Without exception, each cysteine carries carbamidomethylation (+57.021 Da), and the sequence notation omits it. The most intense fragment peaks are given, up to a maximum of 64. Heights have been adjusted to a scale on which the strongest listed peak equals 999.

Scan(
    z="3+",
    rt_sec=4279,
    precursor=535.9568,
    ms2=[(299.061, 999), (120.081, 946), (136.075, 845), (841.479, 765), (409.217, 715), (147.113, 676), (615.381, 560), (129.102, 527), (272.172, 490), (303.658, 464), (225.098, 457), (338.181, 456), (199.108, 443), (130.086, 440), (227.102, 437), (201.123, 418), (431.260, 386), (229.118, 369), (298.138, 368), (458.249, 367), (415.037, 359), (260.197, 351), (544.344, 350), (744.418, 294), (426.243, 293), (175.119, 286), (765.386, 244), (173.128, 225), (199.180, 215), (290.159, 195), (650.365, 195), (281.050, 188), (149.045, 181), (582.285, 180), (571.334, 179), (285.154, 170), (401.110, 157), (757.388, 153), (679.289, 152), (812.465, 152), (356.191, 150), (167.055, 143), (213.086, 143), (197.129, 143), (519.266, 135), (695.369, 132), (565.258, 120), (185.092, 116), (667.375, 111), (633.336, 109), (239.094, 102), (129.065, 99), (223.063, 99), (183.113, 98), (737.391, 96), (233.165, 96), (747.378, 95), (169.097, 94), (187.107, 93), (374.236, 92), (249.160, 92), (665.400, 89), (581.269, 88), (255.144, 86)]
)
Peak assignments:
147.113	y1
260.197	y2
374.236	y3
431.260	y4
544.344	y5
615.381	y6
744.418	y7
841.479	y8
225.098	b2
338.181	b3
409.217	b4
650.365	b6
765.386	b7
129.102	y1-H2O
130.086	y1-NH3
519.266	b5-H2O
633.336	b6-NH3
747.378	b7-H2O
737.391	a7
285.154	int LGN
298.138	int PEA
356.191	int ALGN
582.285	int PEALGN
Peptide: HSIAQLDPEALGNIK, probability 99%
Modified residues: none; Formula: C70H116N20O23; Theoretical neutral mass: 1604.8522 Da; Mass error: -2.3 ppm; Share of listed intensity explained: 43%; Backbone bonds with an ion: 12 of 14; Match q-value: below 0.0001; Taxon: Homo sapiens; Stretches of unproven order: H1-S2, Q5-L6

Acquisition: Species in the dataset: Caenorhabditis elegans and Homo sapiens. The proteins underwent trypsin digestion. Fragmentation: HCD; instrument: Q Exactive HF.